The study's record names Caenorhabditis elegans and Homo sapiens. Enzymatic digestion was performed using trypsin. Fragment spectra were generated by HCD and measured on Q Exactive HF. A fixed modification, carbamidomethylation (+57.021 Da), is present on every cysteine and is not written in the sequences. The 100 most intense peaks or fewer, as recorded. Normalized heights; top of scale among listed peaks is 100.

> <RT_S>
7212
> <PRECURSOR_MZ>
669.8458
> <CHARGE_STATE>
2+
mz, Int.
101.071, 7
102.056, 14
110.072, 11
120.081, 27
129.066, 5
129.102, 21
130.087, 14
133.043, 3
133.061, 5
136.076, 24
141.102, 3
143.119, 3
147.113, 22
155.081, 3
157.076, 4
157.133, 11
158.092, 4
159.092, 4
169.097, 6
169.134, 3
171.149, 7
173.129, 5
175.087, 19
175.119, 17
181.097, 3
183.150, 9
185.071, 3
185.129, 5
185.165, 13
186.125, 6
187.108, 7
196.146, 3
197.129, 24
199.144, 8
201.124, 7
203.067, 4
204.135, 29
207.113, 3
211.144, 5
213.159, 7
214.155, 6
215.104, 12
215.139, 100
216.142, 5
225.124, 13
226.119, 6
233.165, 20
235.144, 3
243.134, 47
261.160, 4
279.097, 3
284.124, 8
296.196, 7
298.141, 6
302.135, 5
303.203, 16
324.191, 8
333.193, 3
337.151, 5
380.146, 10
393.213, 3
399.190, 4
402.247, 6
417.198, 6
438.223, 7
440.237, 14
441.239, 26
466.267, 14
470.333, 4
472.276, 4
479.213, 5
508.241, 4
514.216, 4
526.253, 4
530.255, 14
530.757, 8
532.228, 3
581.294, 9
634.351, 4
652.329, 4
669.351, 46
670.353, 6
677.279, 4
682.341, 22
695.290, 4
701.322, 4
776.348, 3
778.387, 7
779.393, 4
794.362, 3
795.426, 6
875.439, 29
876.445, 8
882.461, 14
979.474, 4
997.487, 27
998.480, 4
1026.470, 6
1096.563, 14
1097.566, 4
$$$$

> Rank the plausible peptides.
ELVDSITDYVGK
Chance of being right: 0.99

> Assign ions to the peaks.
  147.113 y1
  204.135 y2
  303.203 y3
  466.267 y4
  581.294 y5
  682.341 y6
  795.426 y7
  882.461 y8
  997.487 y9
  1096.563 y10
  243.134 b2
  129.102 y1-H2O
  130.087 y1-NH3
  186.125 y2-H2O
  187.108 y2-NH3
  979.474 y9-H2O
  225.124 b2-H2O
  324.191 b3-H2O
  526.253 b5-H2O
  102.056 a1
  215.139 a2
  173.129 int(SI-CO)
  185.165 int(LV-CO)
  201.124 int(SI)
  203.067 int(DS)
  213.159 int(LV)
  215.104 int(VD)
  279.097 int(DY)
  284.124 int(VDS-H2O)
  302.135 int(VDS)
  380.146 int(TDY)
  417.198 int(DSIT)
  479.213 int(TDYV)
  136.076 imm Y
  216.142 a2 M+1
  1097.566 y10 M+1